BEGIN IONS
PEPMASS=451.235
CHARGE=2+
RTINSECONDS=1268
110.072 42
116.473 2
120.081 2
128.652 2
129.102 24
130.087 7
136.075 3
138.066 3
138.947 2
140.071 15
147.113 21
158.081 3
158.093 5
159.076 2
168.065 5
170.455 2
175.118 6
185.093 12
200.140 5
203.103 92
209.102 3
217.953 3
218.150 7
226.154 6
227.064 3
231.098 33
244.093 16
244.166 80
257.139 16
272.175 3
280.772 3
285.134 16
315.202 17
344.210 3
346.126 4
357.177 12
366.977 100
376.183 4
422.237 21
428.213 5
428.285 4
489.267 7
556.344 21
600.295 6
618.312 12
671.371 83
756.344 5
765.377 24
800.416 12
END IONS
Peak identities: 129.10 -> y1-H2O, 130.09 -> y1-NH3, 147.11 -> y1, 203.10 -> a2, 226.15 -> y2-H2O, 231.10 -> b2, 244.09 -> N[Deamidated]GA internal, 244.17 -> y2, 315.20 -> y3, 346.13 -> b3, 357.18 -> N[Deamidated]GAL internal, 428.29 -> y4, 556.34 -> y6, 671.37 -> y7, 800.42 -> y8
Sequence: TEN[Deamidated]GALAPK [near certain, 99%]
Elemental formula: C38H64N10O15; Share of listed intensity explained: 55%; Bonds covered: 7 of 8; Protein match: Zinc finger protein 24 (ZNF24, P17028); Location: 195-203; Precursor neutral mass: 900.455 Da; Stretches of unproven order: G4-A5

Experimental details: The biological material was derived from Homo sapiens. Protease for the digest: trypsin. Fragmentation technique: HCD.